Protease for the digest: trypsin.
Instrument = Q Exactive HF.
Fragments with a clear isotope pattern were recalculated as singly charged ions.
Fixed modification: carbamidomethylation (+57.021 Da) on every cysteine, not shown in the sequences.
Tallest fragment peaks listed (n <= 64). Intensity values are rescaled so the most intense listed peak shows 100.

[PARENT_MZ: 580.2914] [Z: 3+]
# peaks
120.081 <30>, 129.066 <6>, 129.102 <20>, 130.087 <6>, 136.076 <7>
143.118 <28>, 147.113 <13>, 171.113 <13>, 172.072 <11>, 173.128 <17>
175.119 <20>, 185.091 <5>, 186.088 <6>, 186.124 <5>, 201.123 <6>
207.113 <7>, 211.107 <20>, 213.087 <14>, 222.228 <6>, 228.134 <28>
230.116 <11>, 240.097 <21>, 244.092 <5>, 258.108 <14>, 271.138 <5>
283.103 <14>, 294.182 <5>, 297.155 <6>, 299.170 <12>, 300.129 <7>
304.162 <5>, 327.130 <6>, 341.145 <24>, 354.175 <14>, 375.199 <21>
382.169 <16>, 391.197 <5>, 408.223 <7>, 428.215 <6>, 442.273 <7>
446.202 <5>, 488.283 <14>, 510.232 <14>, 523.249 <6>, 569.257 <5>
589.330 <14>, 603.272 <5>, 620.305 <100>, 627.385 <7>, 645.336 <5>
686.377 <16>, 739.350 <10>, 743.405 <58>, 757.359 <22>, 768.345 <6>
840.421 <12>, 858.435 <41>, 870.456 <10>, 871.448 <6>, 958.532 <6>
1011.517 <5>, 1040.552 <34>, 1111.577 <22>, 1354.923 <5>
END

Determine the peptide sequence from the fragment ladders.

The precursor ion (m/z 580.2914, charge 3+) has a neutral mass of 1737.852 Da.

y ladder from the C-terminus, baseline water + proton = 19.018:
y1 175.119: +156.101 = R
y2 304.162: +129.043 = E
y3 375.199: +71.037 = A
y4 488.283: +113.084 = L/I
y5 589.330: +101.047 = T
y6 686.377: +97.047 = P
y7 743.405: +57.028 = G
y8 858.435: +115.030 = D
From the final y ion to the full peptide (MH+): 880.42 = an unresolved gap

b series read N-terminus first; origin at a proton (1.007):
b2 171.113: +170.106 = a mass that would fit A + V, or G + L/I
b3 299.170: +128.057 = Q
b4 428.215: +129.045 = E
b(n) 768.345: +340.130 = an unresolved gap

b 768.345 plus y 858.435 differs from the neutral mass plus two protons by 113.09 = L/I

Together the steps give <170.106>QE<340.130>LDGPTLAER, with each open stretch written as its mass. I and L are not distinguished.

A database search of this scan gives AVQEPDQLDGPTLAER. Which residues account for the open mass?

The gap of 170.106 is AV, calculated 170.106.
The gap of 340.130 is PDQ, calculated 340.138.
The peptide's calculated mass is 1737.853 Da.

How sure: 0.99
Marked peaks: 143.118 = a2, 171.113 = b2, 175.119 = y1, 299.170 = b3, 304.162 = y2, 341.145 = int PDQ, 375.199 = y3, 428.215 = b4, 488.283 = y4, 569.257 = int PDQLD, 589.330 = y5, 686.377 = y6, 743.405 = y7, 768.345 = b7, 840.421 = y8-H2O, 858.435 = y8